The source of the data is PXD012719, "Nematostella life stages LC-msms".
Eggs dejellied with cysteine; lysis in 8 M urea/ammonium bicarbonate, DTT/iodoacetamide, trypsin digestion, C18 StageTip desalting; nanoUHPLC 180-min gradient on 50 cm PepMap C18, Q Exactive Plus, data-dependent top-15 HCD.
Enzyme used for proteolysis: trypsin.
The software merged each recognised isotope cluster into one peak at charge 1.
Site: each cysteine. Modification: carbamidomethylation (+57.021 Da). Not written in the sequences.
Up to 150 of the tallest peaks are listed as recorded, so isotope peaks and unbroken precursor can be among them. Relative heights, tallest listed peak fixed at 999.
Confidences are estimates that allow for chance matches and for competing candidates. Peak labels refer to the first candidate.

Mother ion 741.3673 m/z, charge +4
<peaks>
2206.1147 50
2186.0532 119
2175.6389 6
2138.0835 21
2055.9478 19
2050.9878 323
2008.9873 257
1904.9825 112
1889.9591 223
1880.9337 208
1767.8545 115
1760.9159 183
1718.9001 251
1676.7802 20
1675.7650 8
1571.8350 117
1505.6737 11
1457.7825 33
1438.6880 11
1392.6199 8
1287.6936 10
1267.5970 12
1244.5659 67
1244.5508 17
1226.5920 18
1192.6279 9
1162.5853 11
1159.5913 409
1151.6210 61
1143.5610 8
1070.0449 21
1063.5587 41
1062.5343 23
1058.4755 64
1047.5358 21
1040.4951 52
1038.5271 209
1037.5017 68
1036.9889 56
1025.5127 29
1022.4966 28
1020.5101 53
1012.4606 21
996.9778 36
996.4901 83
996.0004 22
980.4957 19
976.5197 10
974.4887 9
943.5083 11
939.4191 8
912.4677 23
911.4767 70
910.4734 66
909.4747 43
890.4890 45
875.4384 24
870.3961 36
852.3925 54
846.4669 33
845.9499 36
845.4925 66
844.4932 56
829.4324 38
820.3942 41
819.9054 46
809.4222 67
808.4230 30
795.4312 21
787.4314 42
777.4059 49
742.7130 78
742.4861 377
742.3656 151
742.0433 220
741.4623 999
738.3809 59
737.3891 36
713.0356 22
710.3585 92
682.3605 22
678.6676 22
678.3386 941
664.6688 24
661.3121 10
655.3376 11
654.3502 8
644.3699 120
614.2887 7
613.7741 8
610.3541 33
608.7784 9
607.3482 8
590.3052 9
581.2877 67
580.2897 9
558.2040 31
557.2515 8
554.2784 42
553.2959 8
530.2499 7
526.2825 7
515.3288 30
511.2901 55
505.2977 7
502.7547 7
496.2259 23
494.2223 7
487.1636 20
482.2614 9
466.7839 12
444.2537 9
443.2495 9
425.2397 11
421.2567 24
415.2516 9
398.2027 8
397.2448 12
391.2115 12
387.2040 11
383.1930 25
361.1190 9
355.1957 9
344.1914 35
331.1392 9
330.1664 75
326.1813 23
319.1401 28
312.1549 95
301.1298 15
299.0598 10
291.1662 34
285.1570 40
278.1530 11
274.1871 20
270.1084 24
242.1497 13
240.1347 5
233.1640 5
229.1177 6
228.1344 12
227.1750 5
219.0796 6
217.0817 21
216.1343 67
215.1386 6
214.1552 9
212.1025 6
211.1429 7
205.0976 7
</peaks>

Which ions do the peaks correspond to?
274.1871 -> y2 +VR, 421.2567 -> y3 +F, 581.2877 -> y4 +C, 678.3386 -> y5 +P, 777.4059 -> y6 +V, 890.4890 -> y7 +I, 1062.5343 -> y9 +GD, 1159.5913 -> y10 +P, 580.2897 -> y10(2+), 1287.6936 -> y11 +K, 1457.7825 -> y13 +GL, 1571.8350 -> y14 +N, 1718.9001 -> y15 +F, 1904.9825 -> y16 +W, 391.2115 -> b4, 554.2784 -> b5 +Y, 710.3585 -> b7 +GV, 870.3961 -> b8 +C, 1058.4755 -> b10 +ST, 1244.5508 -> b11 +W, 1505.6737 -> b13 +FN, 1675.7650 -> b15 +GL, 1036.9889 -> b19(2+), 2186.0532 -> b20 +I, 661.3121 -> y5-NH3, 1038.5271 -> y18-NH3(2+), 852.3925 -> b8-H2O, 939.4191 -> b9-H2O, 613.7741 -> b11-H2O(2+), 2055.9478 -> b19-NH3, 229.1177 -> internal DI, 270.1084 -> internal PGD, 285.1570 -> internal NGL, 301.1298 -> internal HY, 319.1401 -> internal FNG, 383.1930 -> internal PGDI, 398.2027 -> internal KPGD, 425.2397 -> internal DIVP, 482.2614 -> internal PGDIV

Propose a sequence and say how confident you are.
GPVHYGVCSTWFNGLKPGDIVPCFVR
ID confidence: almost certain

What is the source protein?
Nitric oxide synthase (NEMVEDRAFT_v1g110599, A7SA75), residues 894 to 919.

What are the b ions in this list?
b4, b5, b7, b8, b10, b11, b13, b15, b19 and b20.

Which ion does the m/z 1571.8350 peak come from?
Peak at m/z 1571.8350, assigned y14: the last 14 residues (NGLKPGDIVPCFVR), charge 1+.